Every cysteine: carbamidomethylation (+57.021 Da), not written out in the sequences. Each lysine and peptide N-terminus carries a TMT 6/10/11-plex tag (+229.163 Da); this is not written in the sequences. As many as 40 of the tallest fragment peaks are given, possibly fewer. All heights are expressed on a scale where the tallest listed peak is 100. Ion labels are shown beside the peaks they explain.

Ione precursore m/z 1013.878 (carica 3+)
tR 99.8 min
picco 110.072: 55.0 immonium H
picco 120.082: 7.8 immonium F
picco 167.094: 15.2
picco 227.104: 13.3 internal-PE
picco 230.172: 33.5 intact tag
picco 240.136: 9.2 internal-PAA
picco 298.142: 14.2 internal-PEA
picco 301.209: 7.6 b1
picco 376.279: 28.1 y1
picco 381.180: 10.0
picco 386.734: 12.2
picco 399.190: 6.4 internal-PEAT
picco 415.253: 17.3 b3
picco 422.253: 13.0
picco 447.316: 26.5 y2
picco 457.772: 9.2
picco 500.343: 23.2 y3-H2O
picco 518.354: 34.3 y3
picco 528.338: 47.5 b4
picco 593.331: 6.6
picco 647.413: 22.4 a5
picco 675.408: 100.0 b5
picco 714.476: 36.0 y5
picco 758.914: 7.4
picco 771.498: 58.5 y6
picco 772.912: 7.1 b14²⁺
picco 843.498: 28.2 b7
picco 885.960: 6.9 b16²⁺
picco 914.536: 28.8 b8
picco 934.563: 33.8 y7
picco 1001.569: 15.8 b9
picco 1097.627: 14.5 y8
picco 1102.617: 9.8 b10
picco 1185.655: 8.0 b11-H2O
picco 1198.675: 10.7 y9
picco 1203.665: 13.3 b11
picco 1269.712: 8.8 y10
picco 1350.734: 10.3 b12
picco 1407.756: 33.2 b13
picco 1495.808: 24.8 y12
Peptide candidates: {"AGGLFPAASTTFGHPEATYYGPVAAK": 0.99}
Molecular formula: C136[13C]8H213N31[15N]2O39; Theoretical neutral mass: 3038.5908 Da; Explained intensity: 92%; Bond coverage: 21 of 25; Protein match: Formate dehydrogenase (Dhaf_1509, B8FP36); Protein's organism: Desulfitobacterium hafniense; Stretches of unproven order: P6-A7, P15-E16, P22-V23

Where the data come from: Sample species: Desulfitobacterium hafniense DCB-2. Sample conditions: strain: DCB-2; material: cells; extract: OFF-Gel peptide fraction; fraction: 09. Cleavage enzyme: trypsin. Run on Orbitrap Fusion Lumos, fragmented with HCD.